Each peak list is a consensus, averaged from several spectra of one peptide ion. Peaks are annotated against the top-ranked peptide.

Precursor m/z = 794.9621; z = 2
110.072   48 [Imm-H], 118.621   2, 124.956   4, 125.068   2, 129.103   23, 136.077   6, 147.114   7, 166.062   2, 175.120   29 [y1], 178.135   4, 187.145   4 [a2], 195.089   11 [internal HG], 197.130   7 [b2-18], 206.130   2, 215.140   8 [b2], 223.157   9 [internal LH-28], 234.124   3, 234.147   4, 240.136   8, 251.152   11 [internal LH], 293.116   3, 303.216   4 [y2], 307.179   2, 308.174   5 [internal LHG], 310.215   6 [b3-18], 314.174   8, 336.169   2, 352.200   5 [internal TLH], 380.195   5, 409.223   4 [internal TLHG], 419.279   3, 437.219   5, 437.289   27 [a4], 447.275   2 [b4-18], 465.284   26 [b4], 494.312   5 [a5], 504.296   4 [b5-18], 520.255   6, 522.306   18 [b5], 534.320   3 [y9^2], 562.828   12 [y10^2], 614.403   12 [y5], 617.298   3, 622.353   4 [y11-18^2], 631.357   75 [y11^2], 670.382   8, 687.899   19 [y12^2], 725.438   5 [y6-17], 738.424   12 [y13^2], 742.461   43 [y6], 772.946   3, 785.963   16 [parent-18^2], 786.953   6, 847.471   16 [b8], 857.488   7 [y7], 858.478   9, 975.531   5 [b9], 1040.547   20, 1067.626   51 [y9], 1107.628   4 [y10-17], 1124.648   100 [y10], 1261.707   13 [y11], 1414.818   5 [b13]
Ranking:
#1 ITLHGPLDQPTLKR (prob. 0.99)
Calculated monoisotopic mass: 1587.9097 Da
Share of listed intensity explained: 81%
Organism: Escherichia coli
Residues whose order the peaks leave open: P6-L7, P10-L12

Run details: The sample was prepared from Escherichia coli. Fragmentation was carried out by HCD.